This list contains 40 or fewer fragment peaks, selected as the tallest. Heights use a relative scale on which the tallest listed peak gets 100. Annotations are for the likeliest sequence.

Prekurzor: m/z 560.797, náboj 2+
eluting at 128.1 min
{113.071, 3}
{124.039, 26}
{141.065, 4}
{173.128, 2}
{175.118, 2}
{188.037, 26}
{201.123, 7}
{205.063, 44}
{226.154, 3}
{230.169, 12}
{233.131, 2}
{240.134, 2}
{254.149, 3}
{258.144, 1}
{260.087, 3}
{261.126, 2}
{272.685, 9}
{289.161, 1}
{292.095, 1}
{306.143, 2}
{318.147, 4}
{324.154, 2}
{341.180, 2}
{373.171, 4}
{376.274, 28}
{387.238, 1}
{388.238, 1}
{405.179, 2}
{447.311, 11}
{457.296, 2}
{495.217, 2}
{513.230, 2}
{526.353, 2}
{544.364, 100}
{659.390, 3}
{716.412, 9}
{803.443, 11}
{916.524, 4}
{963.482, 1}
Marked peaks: 376.274 y1, 447.311 y2, 544.364 y3, 659.390 y4, 716.412 y5, 803.443 y6, 916.524 y7, 205.063 b2, 318.147 b3, 405.179 b4, 526.353 y3-H2O, 141.065 b2-CH4SO, 254.149 b3-CH4SO, 341.180 b4-CH4SO, 513.230 b6-CH4SO, 173.128 internal LS-CO, 201.123 internal LS, 233.131 internal M[+15.9949]L-CO, 240.134 internal LSG-H2O, 258.144 internal LSG, 260.087 internal SGD, 261.126 internal M[+15.9949]L, 373.171 internal LSGD, 230.169 cleaved tag
Putative peptide: GM[+15.9949]LSGDPAK[+229.1629]
Est. probability: 0.99
Next best: none close
Modifications: oxidation on M2 and a TMT 6/10/11-plex tag on K9 | Share of listed intensity explained: 76% | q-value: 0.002 | From protein: Radial spoke head protein 9 homolog (RSP9, Q27YU5) | Residues: 110-118 | Organism: Chlamydomonas reinhardtii | Order not fixed by the main ion series: G1-M2

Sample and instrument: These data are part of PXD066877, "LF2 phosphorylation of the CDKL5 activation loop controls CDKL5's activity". Taxon: Chlamydomonas reinhardtii. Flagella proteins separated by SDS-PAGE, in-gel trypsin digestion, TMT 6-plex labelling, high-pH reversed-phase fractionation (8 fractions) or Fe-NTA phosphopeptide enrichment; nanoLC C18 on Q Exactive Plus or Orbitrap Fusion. Conditions of this sample: method: TMT 6-plex, Q Exactive Plus. The proteins had been digested by trypsin. Note that fragmentation was by HCD.